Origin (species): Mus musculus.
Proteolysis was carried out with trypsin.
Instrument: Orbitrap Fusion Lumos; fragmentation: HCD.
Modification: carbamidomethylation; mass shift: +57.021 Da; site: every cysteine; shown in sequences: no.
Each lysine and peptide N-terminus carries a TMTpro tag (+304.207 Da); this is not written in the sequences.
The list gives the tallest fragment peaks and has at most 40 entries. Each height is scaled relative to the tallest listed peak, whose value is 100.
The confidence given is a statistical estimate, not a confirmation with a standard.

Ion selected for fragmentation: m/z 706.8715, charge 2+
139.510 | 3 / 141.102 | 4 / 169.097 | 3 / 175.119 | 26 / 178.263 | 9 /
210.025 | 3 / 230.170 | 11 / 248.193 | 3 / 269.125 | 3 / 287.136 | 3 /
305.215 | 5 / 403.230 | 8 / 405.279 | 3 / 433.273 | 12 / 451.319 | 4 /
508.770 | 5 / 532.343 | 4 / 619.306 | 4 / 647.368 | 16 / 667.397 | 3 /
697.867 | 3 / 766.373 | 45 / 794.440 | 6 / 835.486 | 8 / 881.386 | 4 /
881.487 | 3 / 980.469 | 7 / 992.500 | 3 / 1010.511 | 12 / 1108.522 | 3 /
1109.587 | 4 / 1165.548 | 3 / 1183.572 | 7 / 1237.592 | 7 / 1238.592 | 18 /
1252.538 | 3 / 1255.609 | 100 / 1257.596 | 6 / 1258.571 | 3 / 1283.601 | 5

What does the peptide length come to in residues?
It has 9 residues.

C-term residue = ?
Arginine [R].

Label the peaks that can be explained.
y1 175.119 | y2-NH3 287.136 | whole tag 305.215 | y3 403.230 | a1 405.279 | b1 433.273 | b2 532.343 | y5 619.306 | b3 647.368 | parent-H2O++ 697.867 | y6 766.373 | b4 794.440 | y8 980.469 | b6-H2O 992.500 | b6 1010.511 | b7 1109.587

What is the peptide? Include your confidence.
* QVDFSEVER, 99%